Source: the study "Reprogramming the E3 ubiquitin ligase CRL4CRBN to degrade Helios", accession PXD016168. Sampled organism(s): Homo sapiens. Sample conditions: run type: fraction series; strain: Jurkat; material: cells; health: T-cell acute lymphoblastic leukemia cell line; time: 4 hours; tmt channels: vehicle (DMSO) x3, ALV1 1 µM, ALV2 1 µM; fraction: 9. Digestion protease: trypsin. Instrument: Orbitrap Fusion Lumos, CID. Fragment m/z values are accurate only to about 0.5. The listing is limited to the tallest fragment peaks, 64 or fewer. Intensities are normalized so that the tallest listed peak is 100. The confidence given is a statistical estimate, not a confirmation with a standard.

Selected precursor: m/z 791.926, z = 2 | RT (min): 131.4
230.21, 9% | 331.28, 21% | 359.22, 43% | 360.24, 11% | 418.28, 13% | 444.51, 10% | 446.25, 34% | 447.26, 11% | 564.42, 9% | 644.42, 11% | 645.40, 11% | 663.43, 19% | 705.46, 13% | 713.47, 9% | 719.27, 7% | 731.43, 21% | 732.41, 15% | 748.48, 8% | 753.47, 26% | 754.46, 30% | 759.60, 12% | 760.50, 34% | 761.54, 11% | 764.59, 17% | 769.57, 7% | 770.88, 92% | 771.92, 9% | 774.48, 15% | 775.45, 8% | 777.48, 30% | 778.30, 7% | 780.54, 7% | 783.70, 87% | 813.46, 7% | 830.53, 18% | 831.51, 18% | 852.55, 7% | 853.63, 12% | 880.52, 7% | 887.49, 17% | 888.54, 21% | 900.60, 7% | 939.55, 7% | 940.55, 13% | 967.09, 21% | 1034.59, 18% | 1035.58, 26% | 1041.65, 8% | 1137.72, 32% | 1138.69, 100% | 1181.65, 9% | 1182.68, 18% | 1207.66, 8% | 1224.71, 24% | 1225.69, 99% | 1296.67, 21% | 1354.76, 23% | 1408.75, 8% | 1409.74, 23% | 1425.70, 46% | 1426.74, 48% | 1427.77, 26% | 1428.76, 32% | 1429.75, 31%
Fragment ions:
b1: 359.22
b2: 446.25
y10: 1137.72
y6: 753.47
y11: 1224.71
a1: 331.28
b5: 731.43
b8: 1034.59
b6: 830.53
b7: 887.49
a2: 418.28
b1 iso1: 360.24
b2 iso1: 447.26
b4: 644.42
b5-H2O: 713.47
b9: 1181.65
y11-NH3: 1207.66
b11: 1408.75
y8: 939.55
y7: 852.55
b6-NH3: 813.46
Possible sequences:
1. [+229.1629]-ESPTSVGFFNLR: 99%
Chemical formula: C69[13C]4H112N17[15N]O21; Theoretical neutral mass: 1581.8354 Da; Share of listed intensity explained: 25%; Cleavages seen: 9 of 11; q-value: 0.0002; Taxon: Homo sapiens